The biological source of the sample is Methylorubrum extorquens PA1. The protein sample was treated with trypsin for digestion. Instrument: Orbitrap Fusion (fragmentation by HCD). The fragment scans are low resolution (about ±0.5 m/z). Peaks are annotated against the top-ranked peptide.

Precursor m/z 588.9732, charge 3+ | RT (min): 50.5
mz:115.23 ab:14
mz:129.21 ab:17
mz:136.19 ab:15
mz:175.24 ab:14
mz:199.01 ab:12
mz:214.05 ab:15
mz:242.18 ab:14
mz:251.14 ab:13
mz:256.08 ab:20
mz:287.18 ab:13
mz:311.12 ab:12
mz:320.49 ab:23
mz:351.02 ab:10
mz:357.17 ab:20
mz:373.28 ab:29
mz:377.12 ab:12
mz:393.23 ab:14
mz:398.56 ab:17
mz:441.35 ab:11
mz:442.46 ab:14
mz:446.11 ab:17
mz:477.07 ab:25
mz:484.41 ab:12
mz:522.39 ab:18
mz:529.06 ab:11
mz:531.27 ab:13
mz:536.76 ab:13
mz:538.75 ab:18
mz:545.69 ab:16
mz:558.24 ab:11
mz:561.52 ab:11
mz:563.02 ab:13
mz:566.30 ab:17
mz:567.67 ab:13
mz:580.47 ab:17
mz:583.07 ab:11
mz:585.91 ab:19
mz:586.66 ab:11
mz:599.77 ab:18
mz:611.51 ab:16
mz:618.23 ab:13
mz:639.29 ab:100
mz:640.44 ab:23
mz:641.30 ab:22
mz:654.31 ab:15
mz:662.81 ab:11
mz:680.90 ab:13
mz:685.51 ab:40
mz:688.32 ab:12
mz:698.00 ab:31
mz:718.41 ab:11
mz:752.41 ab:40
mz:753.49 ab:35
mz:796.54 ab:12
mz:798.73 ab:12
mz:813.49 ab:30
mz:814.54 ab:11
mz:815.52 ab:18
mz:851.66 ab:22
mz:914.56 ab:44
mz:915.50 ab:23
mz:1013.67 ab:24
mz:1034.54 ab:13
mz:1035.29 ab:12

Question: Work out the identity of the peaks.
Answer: 175.24 [y1 +R], 393.23 [y3 +FA], 522.39 [y4 +E], 685.51 [y5 +Y], 813.49 [y6 +Q], 914.56 [y7 +T], 1013.67 [y8 +V], 357.17 [b3 +RAE], 639.29 [b6 +PGQ], 320.49 [b6 2+], 752.41 [b7 +L], 377.12 [b7 2+], 851.66 [b8 +V], 477.07 [b9 2+ +T], 129.21 [a1], 136.19 [imm. Y], 640.44 [b6 isotope], 814.54 [y6 isotope], 915.50 [y7 isotope]

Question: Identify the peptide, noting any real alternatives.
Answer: RAEPGQLVTQYEFAR, near certain, 99%